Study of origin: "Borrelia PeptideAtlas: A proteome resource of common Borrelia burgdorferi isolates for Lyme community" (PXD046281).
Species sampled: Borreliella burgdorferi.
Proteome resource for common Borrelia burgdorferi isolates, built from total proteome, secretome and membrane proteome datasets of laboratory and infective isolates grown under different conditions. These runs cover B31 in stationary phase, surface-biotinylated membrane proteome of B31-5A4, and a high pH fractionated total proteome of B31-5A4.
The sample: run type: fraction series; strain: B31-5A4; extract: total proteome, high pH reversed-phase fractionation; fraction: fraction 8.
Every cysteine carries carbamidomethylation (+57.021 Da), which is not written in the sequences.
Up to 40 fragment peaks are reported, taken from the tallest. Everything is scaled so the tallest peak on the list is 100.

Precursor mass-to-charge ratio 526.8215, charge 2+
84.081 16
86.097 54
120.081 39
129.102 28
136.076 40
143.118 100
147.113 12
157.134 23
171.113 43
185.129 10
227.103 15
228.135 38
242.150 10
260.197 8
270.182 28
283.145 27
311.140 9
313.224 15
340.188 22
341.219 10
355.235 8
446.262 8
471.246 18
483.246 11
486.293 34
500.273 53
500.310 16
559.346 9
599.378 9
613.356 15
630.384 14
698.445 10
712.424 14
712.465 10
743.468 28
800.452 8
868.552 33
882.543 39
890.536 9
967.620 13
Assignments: -
Suggested sequence: no confident match